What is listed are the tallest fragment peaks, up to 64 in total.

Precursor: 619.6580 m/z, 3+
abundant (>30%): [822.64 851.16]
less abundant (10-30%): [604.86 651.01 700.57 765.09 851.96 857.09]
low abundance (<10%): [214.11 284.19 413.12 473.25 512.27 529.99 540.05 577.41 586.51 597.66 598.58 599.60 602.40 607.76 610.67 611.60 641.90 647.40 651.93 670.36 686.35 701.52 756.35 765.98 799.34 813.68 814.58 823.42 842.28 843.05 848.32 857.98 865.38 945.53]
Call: (cam)-VGDEVEIIGLQEENKK [80%]
Measured neutral mass: 1855.952 Da
Fragment assignments: 851.16 is y15^2, 822.64 is y14^2, 700.57 is y12^2, 651.01 is y11^2, 765.09 is y13^2, 586.51 is y10^2, 945.53 is y8, 529.99 is y9^2, 799.34 is b7

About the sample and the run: Species of origin: Bacillus subtilis subsp. subtilis str. 168. The peptides result from digestion with trypsin. Note that fragmentation was by CID. Fragments were measured at unit resolution, so match them within 0.5 m/z.